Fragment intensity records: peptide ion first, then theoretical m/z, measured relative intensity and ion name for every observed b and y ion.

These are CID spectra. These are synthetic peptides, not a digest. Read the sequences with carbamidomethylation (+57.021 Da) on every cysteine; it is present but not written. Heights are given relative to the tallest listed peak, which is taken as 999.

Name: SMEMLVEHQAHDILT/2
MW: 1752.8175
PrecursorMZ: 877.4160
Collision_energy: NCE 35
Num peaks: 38
346.2336 1 y3
348.1224 17 b3
399.2112 1 y7++
461.2606 13 y4
467.7407 1 y8++
479.1629 19 b4
479.2121 19 b8++
532.2620 1 y9++
543.2413 1 b9++
578.7599 4 b10++
581.7962 2 y10++
592.2469 19 b5
598.3195 30 y5
638.3383 9 y11++
647.2894 58 b11++
669.3566 13 y6
691.3154 19 b6
703.8585 18 y12++
704.8029 748 b12++
761.3448 979 b13++
768.3798 19 y13++
797.4152 17 y7
817.8869 999 b14++
820.3579 20 b7
833.9000 4 y14++
934.4741 45 y8
957.4169 37 b8
1063.5167 55 y9
1085.4755 35 b9
1156.5126 121 b10
1162.5851 56 y10
1275.6692 18 y11
1293.5714 48 b11
1406.7097 6 y12
1408.5984 25 b12
1521.6825 13 b13
1535.7522 3 y13
1634.7665 1 b14

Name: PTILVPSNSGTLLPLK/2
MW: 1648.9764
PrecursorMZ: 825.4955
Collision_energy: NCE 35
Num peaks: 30
260.1969 1 y2
312.1918 43 b3
357.2496 54 y3
414.7631 1 y8++
425.2758 125 b4
470.3337 22 y4
524.3442 200 b5
563.8270 22 y11++
583.4178 3 y5
613.3611 5 y12++
621.3970 6 b6
684.4655 2 y6
708.4291 6 b7
726.4453 16 y14++
741.4869 11 y7
776.9691 1 y15++
909.5040 8 b9
942.5618 6 y9
966.5255 3 b10
1029.5939 11 y10
1067.5731 3 b11
1126.6466 999 y11
1180.6572 17 b12
1225.7151 106 y12
1293.7413 72 b13
1338.7991 42 y13
1390.7941 1 b14
1451.8832 7 y14
1503.8781 4 b15
1552.9309 1 y15

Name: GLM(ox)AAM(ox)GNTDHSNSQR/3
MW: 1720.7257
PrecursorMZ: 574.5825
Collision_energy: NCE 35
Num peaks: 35
171.1128 12 b2
175.1190 2 y1
296.1459 1 y5++
303.1775 1 y2
318.1482 86 b3
364.6754 13 y6++
389.1853 45 b4
390.2096 13 y3
422.1888 4 y7++
460.2224 64 b5
472.7127 36 y8++
504.2525 6 y4
529.7341 14 y9++
558.2449 105 y10++
566.2315 6 b11++
591.2845 12 y5
607.2578 37 b6
631.7626 267 y11++
664.2793 6 b7
667.2811 272 y12++
702.7997 999 y13++
710.2850 3 b14++
728.3434 8 y6
774.3143 3 b15++
776.3174 634 y14++
778.3222 19 b8
832.8594 1 y15++
843.3704 2 y7
879.3699 2 b9
944.4180 2 y8
994.3969 2 b10
1058.4609 1 y9
1115.4824 2 y10
1262.5178 1 y11
1333.5549 1 y12

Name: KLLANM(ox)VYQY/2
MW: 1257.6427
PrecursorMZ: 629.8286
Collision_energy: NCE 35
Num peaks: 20
182.0812 39 y1
242.1863 26 b2
310.1397 148 y2
344.1965 7 b6++
355.2704 65 b3
393.7307 23 b7++
426.3075 146 b4
473.2031 203 y3
475.2624 90 b8++
539.2917 999 b9++
572.2715 35 y4
687.3858 146 b6
719.3069 45 y5
786.4542 489 b7
833.3498 86 y6
904.3869 90 y7
949.5176 604 b8
1017.4710 47 y8
1077.5762 298 b9
1130.5551 23 y9

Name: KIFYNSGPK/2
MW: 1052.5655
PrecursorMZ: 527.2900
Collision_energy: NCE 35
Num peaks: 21
242.1863 56 b2
244.1656 12 y2
251.6346 1 y5++
301.1870 15 y3
333.6841 1 b5++
377.2001 2 b6++
388.2191 22 y4
389.2547 32 b3
405.7109 3 b7++
406.7005 15 y7++
454.2372 5 b8++
463.2425 16 y8++
502.2620 48 y5
552.3181 10 b4
665.3253 173 y6
666.3610 46 b5
753.3930 3 b6
810.4145 17 b7
812.3937 999 y7
907.4672 11 b8
925.4778 575 y8

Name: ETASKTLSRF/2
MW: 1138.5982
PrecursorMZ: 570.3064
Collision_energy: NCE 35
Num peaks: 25
166.0863 23 y1
231.0975 22 b2
259.1345 5 b5++
302.1347 21 b3
312.1792 3 y5++
322.1874 45 y2
366.2003 5 b7++
376.2267 74 y6++
389.1667 56 b4
409.2194 229 y3
419.7427 130 y7++
455.2613 392 y8++
487.7669 688 b9++
505.7851 534 y9++
517.2617 84 b5
522.3035 359 y4
618.3093 29 b6
623.3511 999 y5
731.3934 30 b7
751.4461 206 y6
818.4254 14 b8
838.4781 245 y7
909.5153 112 y8
974.5266 18 b9
1010.5629 4 y9